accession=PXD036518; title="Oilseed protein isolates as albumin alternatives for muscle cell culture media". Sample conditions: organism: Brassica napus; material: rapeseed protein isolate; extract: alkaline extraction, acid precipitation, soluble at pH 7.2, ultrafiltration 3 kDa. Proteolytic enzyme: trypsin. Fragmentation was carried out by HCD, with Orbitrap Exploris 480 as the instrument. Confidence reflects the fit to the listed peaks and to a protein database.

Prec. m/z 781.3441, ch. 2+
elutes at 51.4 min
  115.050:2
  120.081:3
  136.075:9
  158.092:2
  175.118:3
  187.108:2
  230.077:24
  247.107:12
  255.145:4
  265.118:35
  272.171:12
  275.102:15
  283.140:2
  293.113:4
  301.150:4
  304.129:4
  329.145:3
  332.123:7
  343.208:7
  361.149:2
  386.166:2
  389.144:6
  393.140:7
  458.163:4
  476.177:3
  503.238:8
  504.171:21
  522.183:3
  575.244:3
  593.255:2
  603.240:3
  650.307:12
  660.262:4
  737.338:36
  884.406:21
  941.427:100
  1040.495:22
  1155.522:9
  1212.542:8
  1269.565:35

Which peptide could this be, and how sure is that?
EYGGDVGFSFC(+57.02)APR (good, 90%)

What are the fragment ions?
* 941.427 = y8
* 737.338 = y6
* 265.118 = a2
* 1269.565 = y12
* 230.077 = internal-GGD
* 1040.495 = y9
* 504.171 = b5-H2O
* 884.406 = y7
* 275.102 = b2-H2O
* 272.171 = y2
* 650.307 = y5
* 136.075 = Y immonium
* 1155.522 = y10
* 503.238 = y4
* 1212.542 = y11
* 332.123 = b3-H2O
* 343.208 = y3
* 393.140 = internal-YGGD
* 389.144 = b4-H2O
* 293.113 = b2
* 660.262 = b7-H2O
* 255.145 = y2-NH3
* 603.240 = b6-H2O
* 120.081 = F immonium
* 329.145 = internal-GGDV
* 522.183 = b5
* 175.118 = y1
* 158.092 = y1-NH3
* 115.050 = internal-GG

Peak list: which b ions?
b2 and b5.

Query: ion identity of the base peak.
m/z 941.427 is labelled y8, which refers to the last 8 residues (GFSFCAPR), charge 1+.